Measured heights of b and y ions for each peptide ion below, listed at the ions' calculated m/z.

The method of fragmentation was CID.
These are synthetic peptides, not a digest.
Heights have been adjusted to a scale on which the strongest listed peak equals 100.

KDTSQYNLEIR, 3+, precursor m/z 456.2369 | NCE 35
175.119 Th / 9 (y1)
209.126 Th / 1 (y3^2)
244.129 Th / 2 (b2)
265.668 Th / 9 (y4^2)
280.637 Th / 15 (b5^2)
288.203 Th / 67 (y2)
322.690 Th / 21 (y5^2)
345.177 Th / 6 (b3)
362.169 Th / 20 (b6^2)
404.222 Th / 30 (y6^2)
417.246 Th / 100 (y3)
419.190 Th / 66 (b7^2)
432.209 Th / 9 (b4)
468.251 Th / 6 (y7^2)
475.733 Th / 51 (b8^2)
511.767 Th / 7 (y8^2)
530.330 Th / 72 (y4)
540.254 Th / 19 (b9^2)
560.267 Th / 72 (b5)
562.291 Th / 5 (y9^2)
596.796 Th / 8 (b10^2)
619.804 Th / 4 (y10^2)
644.373 Th / 53 (y5)
723.331 Th / 21 (b6)
807.436 Th / 11 (y6)
837.374 Th / 13 (b7)
935.495 Th / 1 (y7)
950.458 Th / 2 (b8)
1079.500 Th / 1 (b9)

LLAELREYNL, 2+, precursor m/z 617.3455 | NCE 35
227.175 Th / 28 (b2)
246.145 Th / 29 (y2)
298.213 Th / 11 (b3)
409.208 Th / 11 (y3)
427.255 Th / 14 (b4)
494.777 Th / 23 (b8^2)
504.261 Th / 21 (y8^2)
538.251 Th / 39 (y4)
540.339 Th / 11 (b5)
551.798 Th / 100 (b9^2)
560.803 Th / 15 (y9^2)
694.352 Th / 30 (y5)
696.440 Th / 21 (b6)
807.436 Th / 33 (y6)
825.483 Th / 22 (b7)
936.479 Th / 25 (y7)
988.546 Th / 88 (b8)
1007.516 Th / 94 (y8)
1102.589 Th / 13 (b9)
1120.600 Th / 4 (y9)

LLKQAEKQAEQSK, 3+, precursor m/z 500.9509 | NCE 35
147.113 Th / 1 (y1)
227.175 Th / 5 (b2)
234.145 Th / 3 (y2)
242.168 Th / 1 (b4^2)
246.127 Th / 1 (y4^2)
342.208 Th / 1 (b6^2)
345.674 Th / 4 (y6^2)
355.270 Th / 1 (b3)
362.203 Th / 3 (y3)
406.255 Th / 3 (b7^2)
409.722 Th / 8 (y7^2)
470.285 Th / 7 (b8^2)
474.243 Th / 2 (y8^2)
483.329 Th / 7 (b4)
491.246 Th / 7 (y4)
505.803 Th / 1 (b9^2)
509.762 Th / 3 (y9^2)
554.366 Th / 2 (b5)
562.283 Th / 17 (y5)
570.325 Th / 4 (b10^2)
573.791 Th / 19 (y10^2)
634.354 Th / 2 (b11^2)
637.839 Th / 100 (y11^2)
677.870 Th / 4 (b12^2)
683.409 Th / 7 (b6)
690.342 Th / 12 (y6)
694.381 Th / 25 (y12^2)
811.504 Th / 7 (b7)
818.437 Th / 2 (y7)
939.562 Th / 1 (b8)
947.479 Th / 1 (y8)
1010.599 Th / 1 (b9)
1018.516 Th / 1 (y9)
1146.575 Th / 1 (y10)

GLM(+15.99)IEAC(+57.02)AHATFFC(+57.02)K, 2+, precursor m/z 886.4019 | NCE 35
307.143 Th / 11 (y2)
318.148 Th / 8 (b3)
431.232 Th / 8 (b4)
454.212 Th / 26 (y3)
491.234 Th / 2 (y8^2)
500.223 Th / 4 (b9^2)
560.275 Th / 4 (b5)
571.250 Th / 1 (y9^2)
586.265 Th / 5 (b11^2)
601.280 Th / 31 (y4)
606.768 Th / 7 (y10^2)
631.312 Th / 14 (b6)
671.289 Th / 6 (y11^2)
702.328 Th / 52 (y5)
727.831 Th / 23 (y12^2)
733.334 Th / 4 (b13^2)
773.365 Th / 63 (y6)
791.343 Th / 9 (b7)
801.349 Th / 47 (y13^2)
813.349 Th / 10 (b14^2)
857.891 Th / 63 (y14^2)
862.380 Th / 26 (b8)
910.424 Th / 51 (y7)
981.461 Th / 55 (y8)
999.439 Th / 31 (b9)
1070.476 Th / 40 (b10)
1141.492 Th / 54 (y9)
1171.523 Th / 26 (b11)
1212.529 Th / 100 (y10)
1318.592 Th / 21 (b12)
1341.571 Th / 40 (y11)
1454.656 Th / 18 (y12)
1465.660 Th / 53 (b13)
1601.691 Th / 1 (y13)
1625.691 Th / 13 (b14)

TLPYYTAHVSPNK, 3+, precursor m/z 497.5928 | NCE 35
179.608 Th / 1 (y3^2)
215.139 Th / 39 (b2)
261.156 Th / 1 (y2)
272.658 Th / 1 (y5^2)
358.208 Th / 1 (y3)
445.241 Th / 1 (y4)
474.235 Th / 1 (b8^2)
475.255 Th / 1 (b4)
508.762 Th / 1 (y9^2)
544.309 Th / 1 (y5)
590.293 Th / 2 (y10^2)
615.811 Th / 1 (b11^2)
638.820 Th / 100 (y11^2)
672.833 Th / 1 (b12^2)
681.368 Th / 1 (y6)
695.362 Th / 1 (y12^2)
739.366 Th / 1 (b6)
752.405 Th / 1 (y7)
810.403 Th / 1 (b7)
853.453 Th / 1 (y8)
1016.516 Th / 1 (y9)
1046.531 Th / 1 (b9)
1133.563 Th / 1 (b10)

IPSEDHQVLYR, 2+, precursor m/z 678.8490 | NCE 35
211.144 Th / 1 (b2)
298.176 Th / 1 (b3)
338.182 Th / 3 (y2)
340.156 Th / 1 (b6^2)
404.185 Th / 1 (b7^2)
408.230 Th / 2 (y6^2)
427.219 Th / 2 (b4)
451.266 Th / 6 (y3)
453.719 Th / 1 (b8^2)
465.743 Th / 2 (y7^2)
510.261 Th / 1 (b9^2)
530.265 Th / 2 (y8^2)
542.246 Th / 9 (b5)
550.335 Th / 5 (y4)
573.781 Th / 28 (y9^2)
591.793 Th / 1 (b10^2)
622.307 Th / 100 (y10^2)
807.363 Th / 2 (b7)
815.452 Th / 17 (y6)
906.432 Th / 5 (b8)
930.479 Th / 8 (y7)
1019.516 Th / 3 (b9)
1059.522 Th / 5 (y8)
1146.554 Th / 13 (y9)
1182.579 Th / 3 (b10)
1243.607 Th / 2 (y10)

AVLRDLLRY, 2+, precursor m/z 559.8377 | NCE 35
171.113 Th / 5 (b2)
182.081 Th / 5 (y1)
278.166 Th / 4 (b5^2)
284.197 Th / 3 (b3)
334.708 Th / 1 (b6^2)
338.182 Th / 11 (y2)
340.192 Th / 1 (y5^2)
391.250 Th / 1 (b7^2)
418.243 Th / 5 (y6^2)
440.298 Th / 22 (b4)
451.266 Th / 11 (y3)
469.301 Th / 100 (b8^2)
474.785 Th / 8 (y7^2)
524.319 Th / 3 (y8^2)
555.325 Th / 30 (b5)
564.350 Th / 43 (y4)
668.409 Th / 19 (b6)
679.377 Th / 40 (y5)
781.493 Th / 54 (b7)
835.478 Th / 1 (y6)
937.594 Th / 1 (b8)
948.562 Th / 1 (y7)

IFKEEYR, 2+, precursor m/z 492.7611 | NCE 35
175.119 Th / 3 (y1)
259.652 Th / 1 (b4^2)
261.160 Th / 18 (b2)
324.174 Th / 1 (b5^2)
338.182 Th / 54 (y2)
362.685 Th / 73 (y5^2)
389.255 Th / 3 (b3)
405.705 Th / 1 (b6^2)
436.219 Th / 64 (y6^2)
467.225 Th / 17 (y3)
518.297 Th / 8 (b4)
596.267 Th / 74 (y4)
647.340 Th / 29 (b5)
724.362 Th / 100 (y5)
810.403 Th / 3 (b6)
871.431 Th / 11 (y6)

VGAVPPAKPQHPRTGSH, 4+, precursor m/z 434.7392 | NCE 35
156.077 Th / 1 (y1)
157.097 Th / 2 (b2)
186.431 Th / 1 (y5^3)
201.093 Th / 1 (y4^2)
218.782 Th / 1 (y6^3)
228.134 Th / 5 (b3)
243.109 Th / 1 (y2)
279.143 Th / 1 (y5^2)
300.130 Th / 1 (y3)
307.155 Th / 1 (y8^3)
327.203 Th / 3 (b4)
339.506 Th / 1 (y9^3)
360.724 Th / 1 (b8^2)
361.542 Th / 1 (b11^3)
382.204 Th / 1 (y10^3)
396.199 Th / 1 (y7^2)
405.883 Th / 1 (y11^3)
409.250 Th / 1 (b9^2)
438.234 Th / 1 (y12^3)
460.228 Th / 1 (y8^2)
470.585 Th / 100 (y13^3)
473.279 Th / 1 (b10^2)
479.609 Th / 1 (b14^3)
498.616 Th / 1 (b15^3)
503.608 Th / 8 (y14^3)
508.755 Th / 2 (y9^2)
527.627 Th / 21 (b16^3)
541.809 Th / 1 (b11^2)
546.294 Th / 89 (y16^3)
557.279 Th / 1 (y5)
572.802 Th / 1 (y10^2)
590.335 Th / 1 (b12^2)
592.345 Th / 1 (b7)
608.321 Th / 1 (y11^2)
654.332 Th / 1 (y6)
656.847 Th / 4 (y12^2)
668.386 Th / 1 (b13^2)
705.373 Th / 12 (y13^2)
720.440 Th / 1 (b8)
754.908 Th / 1 (y14^2)
791.391 Th / 1 (y7)
1016.502 Th / 1 (y9)
1144.597 Th / 1 (y10)

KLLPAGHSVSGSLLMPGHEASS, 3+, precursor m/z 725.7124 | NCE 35
242.186 Th / 1 (b2)
262.184 Th / 1 (b5^2)
264.119 Th / 1 (y3)
342.651 Th / 2 (y7^2)
355.270 Th / 3 (b3)
359.224 Th / 2 (b7^2)
402.740 Th / 2 (b8^2)
408.171 Th / 1 (y8^2)
452.274 Th / 2 (b9^2)
452.323 Th / 2 (b4)
495.790 Th / 3 (b10^2)
521.255 Th / 1 (y10^2)
523.360 Th / 2 (b5)
524.301 Th / 3 (b11^2)
530.221 Th / 1 (y5)
564.771 Th / 1 (y11^2)
567.817 Th / 8 (b12^2)
580.382 Th / 3 (b6)
587.242 Th / 3 (y6)
593.282 Th / 1 (y12^2)
624.359 Th / 30 (b13^2)
680.901 Th / 51 (b14^2)
684.295 Th / 87 (y7)
686.332 Th / 4 (y14^2)
717.441 Th / 5 (b7)
746.421 Th / 100 (b15^2)
794.948 Th / 3 (b16^2)
798.378 Th / 2 (y16^2)
804.473 Th / 1 (b8)
815.335 Th / 39 (y8)
823.458 Th / 3 (b17^2)
862.407 Th / 1 (y18^2)
891.988 Th / 5 (b18^2)
903.541 Th / 2 (b9)
910.933 Th / 18 (y19^2)
928.419 Th / 23 (y9)
956.509 Th / 5 (b19^2)
967.475 Th / 9 (y20^2)
990.573 Th / 1 (b10)
992.028 Th / 31 (b20^2)
1024.017 Th / 12 (y21^2)
1035.544 Th / 9 (b21^2)
1041.503 Th / 1 (y10)
1047.595 Th / 1 (b11)
1128.535 Th / 2 (y11)
1134.627 Th / 1 (b12)
1185.557 Th / 2 (y12)
1247.711 Th / 1 (b13)
1272.589 Th / 3 (y13)
1360.795 Th / 1 (b14)
1458.689 Th / 1 (y15)
1491.835 Th / 1 (b15)

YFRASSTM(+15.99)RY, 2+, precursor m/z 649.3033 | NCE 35
182.081 Th / 1 (y1)
311.139 Th / 4 (b2)
313.158 Th / 1 (b5^2)
337.152 Th / 1 (y5^2)
338.182 Th / 2 (y2)
356.674 Th / 1 (b6^2)
407.198 Th / 2 (b7^2)
416.187 Th / 2 (y7^2)
467.240 Th / 13 (b3)
480.716 Th / 1 (b8^2)
485.218 Th / 4 (y3)
494.237 Th / 6 (y8^2)
538.277 Th / 8 (b4)
558.766 Th / 28 (b9^2)
567.772 Th / 100 (y9^2)
586.265 Th / 6 (y4)
625.309 Th / 7 (b5)
673.297 Th / 2 (y5)
712.341 Th / 3 (b6)
760.329 Th / 7 (y6)
813.389 Th / 6 (b7)
831.367 Th / 17 (y7)
960.424 Th / 6 (b8)
987.468 Th / 1 (y8)
1116.526 Th / 1 (b9)
1134.536 Th / 1 (y9)

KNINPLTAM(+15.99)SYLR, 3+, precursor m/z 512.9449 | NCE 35
175.119 Th / 13 (y1)
226.137 Th / 1 (y3^2)
243.145 Th / 1 (b2)
269.653 Th / 4 (y4^2)
284.166 Th / 33 (b5^2)
288.203 Th / 17 (y2)
340.708 Th / 56 (b6^2)
343.171 Th / 19 (y5^2)
356.229 Th / 3 (b3)
378.689 Th / 30 (y6^2)
391.232 Th / 68 (b7^2)
426.751 Th / 12 (b8^2)
429.213 Th / 54 (y7^2)
451.266 Th / 30 (y3)
470.272 Th / 55 (b4)
485.755 Th / 73 (y8^2)
500.268 Th / 57 (b9^2)
534.281 Th / 33 (y9^2)
538.298 Th / 66 (y4)
543.784 Th / 28 (b10^2)
567.325 Th / 40 (b5)
591.303 Th / 5 (y10^2)
625.316 Th / 23 (b11^2)
647.845 Th / 4 (y11^2)
680.409 Th / 33 (b6)
681.858 Th / 91 (b12^2)
685.334 Th / 62 (y5)
704.866 Th / 14 (y12^2)
756.371 Th / 43 (y6)
781.457 Th / 22 (b7)
852.494 Th / 10 (b8)
857.419 Th / 100 (y7)
999.529 Th / 1 (b9)
1181.598 Th / 1 (y10)

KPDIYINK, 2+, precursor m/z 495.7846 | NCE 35
147.113 Th / 3 (y1)
226.155 Th / 30 (b2)
261.156 Th / 12 (y2)
309.168 Th / 1 (b5^2)
341.182 Th / 12 (b3)
374.240 Th / 6 (y3)
383.211 Th / 1 (y6^2)
422.732 Th / 1 (b7^2)
431.737 Th / 27 (y7^2)
454.266 Th / 10 (b4)
537.303 Th / 14 (y4)
617.329 Th / 10 (b5)
650.387 Th / 23 (y5)
730.413 Th / 33 (b6)
765.414 Th / 40 (y6)
844.456 Th / 24 (b7)
862.467 Th / 100 (y7)